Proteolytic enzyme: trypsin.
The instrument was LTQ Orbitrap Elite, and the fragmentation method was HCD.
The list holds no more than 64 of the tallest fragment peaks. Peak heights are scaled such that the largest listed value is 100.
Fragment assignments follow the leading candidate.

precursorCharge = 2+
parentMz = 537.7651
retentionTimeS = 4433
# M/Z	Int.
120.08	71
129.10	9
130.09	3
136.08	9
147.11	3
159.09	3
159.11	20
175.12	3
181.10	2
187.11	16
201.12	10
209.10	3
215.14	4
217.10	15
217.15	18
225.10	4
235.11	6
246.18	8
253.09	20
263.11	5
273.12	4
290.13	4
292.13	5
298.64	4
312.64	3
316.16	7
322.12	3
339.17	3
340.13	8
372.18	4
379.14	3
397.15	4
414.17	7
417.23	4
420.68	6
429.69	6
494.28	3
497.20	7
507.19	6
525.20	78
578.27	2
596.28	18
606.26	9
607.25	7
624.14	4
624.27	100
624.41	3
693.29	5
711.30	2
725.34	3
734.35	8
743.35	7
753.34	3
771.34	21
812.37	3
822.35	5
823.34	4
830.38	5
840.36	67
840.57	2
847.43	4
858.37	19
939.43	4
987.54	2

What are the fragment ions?
217.15 = y(2); 253.09 = b(2); 340.13 = b(3); 397.15 = b(4); 525.20 = b(5); 263.11 = b(5)(2+); 624.27 = b(6); 312.64 = b(6)(2+); 771.34 = b(7); 858.37 = b(8); 429.69 = b(8)(2+); 322.12 = b(3)-H2O; 379.14 = b(4)-H2O; 507.19 = b(5)-H2O; 606.26 = b(6)-H2O; 607.25 = b(6)-NH3; 840.36 = b(8)-H2O; 420.68 = b(8)-H2O(2+); 939.43 = b(9)-H2O; 225.10 = a(2); 596.28 = a(6); 743.35 = a(7); 159.11 = int SV-CO; 187.11 = int SV; 217.10 = int FS-H2O; 235.11 = int FS; 273.12 = int SGQ; 120.08 = imm. F

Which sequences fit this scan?
1. DHSGQVFSVV, probability 99%

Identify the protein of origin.
Thrombospondin-1 (THBS1, P07996), residues 111 to 120.